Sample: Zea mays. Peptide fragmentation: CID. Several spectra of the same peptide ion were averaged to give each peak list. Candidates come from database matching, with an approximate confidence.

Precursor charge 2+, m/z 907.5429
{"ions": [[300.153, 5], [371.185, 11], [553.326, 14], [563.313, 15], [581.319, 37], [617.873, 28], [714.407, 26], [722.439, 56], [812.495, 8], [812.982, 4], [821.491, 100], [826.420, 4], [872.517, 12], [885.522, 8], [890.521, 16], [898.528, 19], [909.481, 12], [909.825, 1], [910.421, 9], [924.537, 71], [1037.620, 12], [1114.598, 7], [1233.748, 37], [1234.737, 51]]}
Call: ATPTPLPVLPIPSAAQLK
Confidence: probable
Alternative assignments: none close
Calculated mass: 1813.0713 Da
Stretches of unproven order: A1-T2, P3-T4, P5-L6, P7-V8, P10-I11, P12-K18
Fragment annotation: 300.15 (int. TPT); 371.19 (b4+); 553.33 (a6+); 563.31 (b6-H2O+); 581.32 (b6+); 714.41 (y7+); 722.44 (y14++); 812.98 (y16-NH3++); 821.49 (y16++); 872.52 (b9-H2O+); 890.52 (b9+); 898.53 (precursor-H2O++); 924.54 (y9+); 1037.62 (y10+); 1233.75 (y12+); 1234.74 (y12+ M+1)